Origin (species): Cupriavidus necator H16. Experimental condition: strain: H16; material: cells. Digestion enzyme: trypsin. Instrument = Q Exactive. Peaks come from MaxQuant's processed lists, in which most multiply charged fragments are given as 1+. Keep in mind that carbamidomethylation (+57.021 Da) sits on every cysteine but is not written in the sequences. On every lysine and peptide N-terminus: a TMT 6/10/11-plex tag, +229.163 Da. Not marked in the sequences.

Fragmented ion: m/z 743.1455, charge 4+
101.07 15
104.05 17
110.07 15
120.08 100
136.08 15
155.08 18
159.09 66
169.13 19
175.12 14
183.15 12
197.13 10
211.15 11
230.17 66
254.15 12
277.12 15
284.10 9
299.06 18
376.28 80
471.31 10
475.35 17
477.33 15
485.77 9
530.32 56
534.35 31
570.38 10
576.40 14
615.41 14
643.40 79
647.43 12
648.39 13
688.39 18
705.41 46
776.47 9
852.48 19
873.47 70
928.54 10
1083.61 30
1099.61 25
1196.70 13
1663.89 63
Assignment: AAGTIVWNGPVGVFEFDQFGNGTK
Confidence: 0.90
Formula: C132[13C]8H207N31[15N]2O38
Calculated mass: 2968.5489 Da
Precursor mass error: +1.3 ppm
Backbone bonds with an ion: 10 of 23
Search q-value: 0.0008
Protein: Phosphoglycerate kinase (pgk, Q0KE56)
Residues: 311-334
Species: Cupriavidus necator
Observed mass: 2968.553 Da
Labelled peaks:
101.07 15 imm. Q
104.05 17 none
110.07 15 none
120.08 100 imm. F
136.08 15 none
155.08 18 internal GP
159.09 66 imm. W
169.13 19 internal PV-CO
175.12 14 none
183.15 12 none
197.13 10 internal PV
211.15 11 none
230.17 66 intact tag
254.15 12 internal GPV
277.12 15 internal FE
284.10 9 none
299.06 18 none
376.28 80 y1
471.31 10 none
475.35 17 none
477.33 15 y2
485.77 9 none
530.32 56 b4
534.35 31 y3
570.38 10 none
576.40 14 none
615.41 14 a5
643.40 79 b5
647.43 12 none
648.39 13 y4
688.39 18 y5-NH3
705.41 46 y5
776.47 9 none
852.48 19 y6
873.47 70 none
928.54 10 b7
1083.61 30 none
1099.61 25 b9
1196.70 13 none
1663.89 63 none